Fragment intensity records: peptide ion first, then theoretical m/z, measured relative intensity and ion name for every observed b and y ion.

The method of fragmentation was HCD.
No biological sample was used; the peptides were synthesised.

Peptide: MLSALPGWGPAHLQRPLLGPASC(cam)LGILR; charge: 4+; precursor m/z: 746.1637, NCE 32
<p m="175.119" h="15"/> = y1
<p m="245.132" h="30"/> = b2
<p m="288.203" h="3"/> = y2
<p m="332.164" h="9"/> = b3
<p m="403.201" h="11"/> = b4
<p m="493.776" h="3"/> = y9(2+)
<p m="516.285" h="5"/> = b5
<p m="571.393" h="2"/> = y5
<p m="609.335" h="3"/> = b17(3+)
<p m="698.387" h="3"/> = b20(3+)
<p m="709.405" h="8"/> = y20(3+)
<p m="761.948" h="2"/> = y14(2+)
<p m="771.432" h="8"/> = y21(3+)
<p m="790.439" h="10"/> = y22(3+)
<p m="822.790" h="100"/> = y23(3+)
<p m="825.977" h="7"/> = y15(2+)
<p m="860.485" h="13"/> = y24(3+)
<p m="882.519" h="8"/> = y16(2+)
<p m="913.174" h="10"/> = y26(3+)
<p m="951.049" h="4"/> = y17(2+)
<p m="1035.094" h="10"/> = y19(2+)
<p m="1043.567" h="5"/> = y10
<p m="1063.604" h="17"/> = y20(2+)
<p m="1156.644" h="4"/> = y21(2+)
<p m="1156.651" h="4"/> = y11
<p m="1185.155" h="4"/> = y22(2+)
<p m="1233.681" h="11"/> = y23(2+)

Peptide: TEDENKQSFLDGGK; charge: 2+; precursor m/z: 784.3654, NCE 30
<p m="147.113" h="48"/> = y1
<p m="204.134" h="13"/> = y2
<p m="231.098" h="18"/> = b2
<p m="261.156" h="100"/> = y3
<p m="346.124" h="13"/> = b3
<p m="376.183" h="45"/> = y4
<p m="475.167" h="10"/> = b4
<p m="489.267" h="16"/> = y5
<p m="547.285" h="11"/> = y10(2+)
<p m="611.807" h="31"/> = y11(2+)
<p m="636.335" h="10"/> = y6
<p m="669.320" h="73"/> = y12(2+)
<p m="723.367" h="50"/> = y7
<p m="733.842" h="9"/> = y13(2+)
<p m="851.426" h="16"/> = y8
<p m="979.521" h="31"/> = y9
<p m="1093.564" h="12"/> = y10
<p m="1307.575" h="29"/> = b11

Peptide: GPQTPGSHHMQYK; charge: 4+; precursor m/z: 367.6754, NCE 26
<p m="147.113" h="15"/> = y1
<p m="155.081" h="29"/> = b2
<p m="283.140" h="8"/> = b3
<p m="285.141" h="3"/> = y4(2+)
<p m="310.176" h="17"/> = y2
<p m="310.813" h="2"/> = y7(3+)
<p m="353.671" h="41"/> = y5(2+)
<p m="362.171" h="100"/> = y9(3+)
<p m="384.188" h="20"/> = b4
<p m="395.854" h="4"/> = y10(3+)
<p m="422.200" h="27"/> = y6(2+)
<p m="438.235" h="10"/> = y3
<p m="465.716" h="26"/> = y7(2+)
<p m="494.227" h="95"/> = y8(2+)
<p m="542.753" h="97"/> = y9(2+)
<p m="569.275" h="20"/> = y4
<p m="593.277" h="6"/> = y10(2+)
<p m="706.334" h="23"/> = y5

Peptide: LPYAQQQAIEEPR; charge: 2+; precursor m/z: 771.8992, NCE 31
<p m="175.119" h="12"/> = y1
<p m="211.144" h="44"/> = b2
<p m="272.172" h="89"/> = y2
<p m="374.207" h="24"/> = b3
<p m="401.214" h="18"/> = y3
<p m="445.245" h="26"/> = b4
<p m="530.257" h="32"/> = y4
<p m="573.303" h="17"/> = b5
<p m="643.341" h="30"/> = y5
<p m="666.831" h="8"/> = y11(2+)
<p m="701.362" h="7"/> = b6
<p m="714.378" h="39"/> = y6
<p m="715.357" h="100"/> = y12(2+)
<p m="829.420" h="11"/> = b7
<p m="842.437" h="40"/> = y7
<p m="900.457" h="14"/> = b8
<p m="970.495" h="52"/> = y8
<p m="1098.554" h="36"/> = y9
<p m="1169.591" h="52"/> = y10
<p m="1271.627" h="7"/> = b11
<p m="1332.654" h="38"/> = y11

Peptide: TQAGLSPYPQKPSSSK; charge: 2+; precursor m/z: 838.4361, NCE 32
<p m="230.114" h="52"/> = b2
<p m="234.145" h="9"/> = y2
<p m="301.151" h="21"/> = b3
<p m="358.172" h="31"/> = b4
<p m="429.738" h="10"/> = y8(2+)
<p m="505.262" h="65"/> = y5
<p m="633.357" h="15"/> = y6
<p m="723.883" h="12"/> = y14(2+)
<p m="858.468" h="85"/> = y8
<p m="1021.531" h="14"/> = y9
<p m="1118.584" h="100"/> = y10
<p m="1205.616" h="56"/> = y11
<p m="1375.722" h="19"/> = y13
<p m="1446.759" h="22"/> = y14

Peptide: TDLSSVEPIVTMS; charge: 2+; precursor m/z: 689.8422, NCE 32
<p m="217.082" h="100"/> = b2
<p m="237.090" h="12"/> = y2
<p m="330.166" h="38"/> = b3
<p m="338.138" h="8"/> = y3
<p m="417.198" h="15"/> = b4
<p m="437.206" h="13"/> = y4
<p m="603.298" h="8"/> = b6
<p m="647.343" h="39"/> = y6
<p m="732.341" h="6"/> = b7
<p m="776.386" h="6"/> = y7
<p m="1049.518" h="6"/> = y10

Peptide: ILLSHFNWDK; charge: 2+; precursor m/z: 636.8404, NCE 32
<p m="147.113" h="27"/> = y1
<p m="227.175" h="100"/> = b2
<p m="262.140" h="19"/> = y2
<p m="340.259" h="9"/> = b3
<p m="423.698" h="31"/> = y6(2+)
<p m="427.292" h="3"/> = b4
<p m="448.219" h="12"/> = y3
<p m="467.214" h="37"/> = y7(2+)
<p m="523.756" h="54"/> = y8(2+)
<p m="562.262" h="25"/> = y4
<p m="564.350" h="5"/> = b5
<p m="580.298" h="47"/> = y9(2+)
<p m="709.330" h="42"/> = y5
<p m="711.419" h="5"/> = b6
<p m="825.462" h="5"/> = b7
<p m="846.389" h="35"/> = y6
<p m="933.421" h="75"/> = y7
<p m="1011.541" h="4"/> = b8
<p m="1046.505" h="83"/> = y8
<p m="1126.568" h="9"/> = b9
<p m="1159.589" h="11"/> = y9